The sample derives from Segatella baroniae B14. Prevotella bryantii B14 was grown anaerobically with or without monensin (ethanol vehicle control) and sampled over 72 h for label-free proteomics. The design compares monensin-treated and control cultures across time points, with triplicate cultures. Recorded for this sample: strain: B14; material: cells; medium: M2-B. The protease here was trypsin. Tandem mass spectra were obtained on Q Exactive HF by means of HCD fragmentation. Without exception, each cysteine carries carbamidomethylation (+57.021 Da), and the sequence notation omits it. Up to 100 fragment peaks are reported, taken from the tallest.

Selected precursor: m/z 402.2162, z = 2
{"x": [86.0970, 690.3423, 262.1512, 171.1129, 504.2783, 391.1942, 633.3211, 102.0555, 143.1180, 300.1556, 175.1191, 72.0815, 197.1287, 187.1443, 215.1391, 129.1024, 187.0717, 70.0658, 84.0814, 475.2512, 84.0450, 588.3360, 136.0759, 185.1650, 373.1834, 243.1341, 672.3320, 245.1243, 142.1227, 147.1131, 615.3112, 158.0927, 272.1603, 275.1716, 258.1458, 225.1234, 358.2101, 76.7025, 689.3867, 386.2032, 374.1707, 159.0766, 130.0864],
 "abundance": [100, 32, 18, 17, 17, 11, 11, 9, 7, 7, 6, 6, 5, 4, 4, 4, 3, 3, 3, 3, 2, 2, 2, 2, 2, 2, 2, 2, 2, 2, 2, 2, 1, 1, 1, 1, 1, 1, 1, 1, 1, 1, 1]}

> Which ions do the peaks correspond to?
y1 +R at 175.1191; y2 +S at 262.1512; y3 +E at 391.1942; y4 +L at 504.2783; y5 +E at 633.3211; y6 +G at 690.3423; b2 +LG at 171.1129; b3 +E at 300.1556; y1-NH3 at 158.0927; y2-NH3 at 245.1243; y3-H2O at 373.1834; y3-NH3 at 374.1707; y5-H2O at 615.3112; y6-H2O at 672.3320; a2 at 143.1180; a3 at 272.1603; int GE-CO at 159.0766; int GE at 187.0717; int EL-CO at 215.1391; int EL-H2O at 225.1234; int EL at 243.1341; Imm-E-H2O at 84.0450; Imm-L/I at 86.0970; Imm-E at 102.0555

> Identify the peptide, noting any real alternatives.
{"LGELESR": "confident"}

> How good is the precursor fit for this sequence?
The deviation from the calculated m/z of 402.2165 is -0.8 ppm.

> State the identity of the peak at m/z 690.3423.
The peak at m/z 690.3423 belongs to y6, i.e. the last 6 residues (GELESR), charge 1+.